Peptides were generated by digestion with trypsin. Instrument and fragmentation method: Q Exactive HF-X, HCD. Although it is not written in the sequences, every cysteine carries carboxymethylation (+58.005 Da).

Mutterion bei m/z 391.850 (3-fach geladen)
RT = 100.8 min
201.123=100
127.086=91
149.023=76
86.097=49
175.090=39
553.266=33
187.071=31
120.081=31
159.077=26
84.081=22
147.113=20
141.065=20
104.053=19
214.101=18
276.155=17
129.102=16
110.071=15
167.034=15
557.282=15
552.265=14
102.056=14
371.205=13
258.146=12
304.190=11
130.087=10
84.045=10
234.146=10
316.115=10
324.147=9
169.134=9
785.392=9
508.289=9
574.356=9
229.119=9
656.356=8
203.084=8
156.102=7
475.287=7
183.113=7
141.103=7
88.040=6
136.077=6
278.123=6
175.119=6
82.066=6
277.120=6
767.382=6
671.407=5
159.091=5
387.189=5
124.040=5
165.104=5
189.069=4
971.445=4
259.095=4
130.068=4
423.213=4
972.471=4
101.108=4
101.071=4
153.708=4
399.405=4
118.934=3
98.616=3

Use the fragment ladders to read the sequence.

The 3+ precursor ion, m/z 391.850, has neutral mass 1172.528 Da.

y series, C-terminal residue first, counted from water plus a proton (19.018):
y1 147.113: +128.095 = K
y2 234.146: +87.033 = S
y3 371.205: +137.059 = H
y4 557.282: +186.077 = W
y5 656.356: +99.074 = V
y6 785.392: +129.036 = E
y8 971.445: +186.053 = possibly A + D, or E + G
From: last y ion; to: whole peptide (MH+); difference: 202.09 = possibly A + M, or T + T

Reading, N- to C-terminus: [gap 202.09][gap 186.053]EVWHSK (unresolved stretches are given as masses).

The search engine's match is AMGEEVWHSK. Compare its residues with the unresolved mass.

202.09: AM, 202.078 by calculation
186.053: GE, 186.064 by calculation
Total: 1172.528 Da calculated, 1172.528 Da from the precursor.

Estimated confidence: very high, 99%
Fragment annotation:
ion	m/z
E-18 immonium	84.045
K-17 immonium	84.081
K immonium	101.108
E immonium	102.056
M immonium	104.053
H immonium	110.071
y1-18	129.102
y1-17	130.087
y1	147.113
W immonium	159.091
a2	175.090
b2	203.084
y2	234.146
y3	371.205
y4	557.282
y5	656.356
y6-18	767.382
y6	785.392
y8	971.445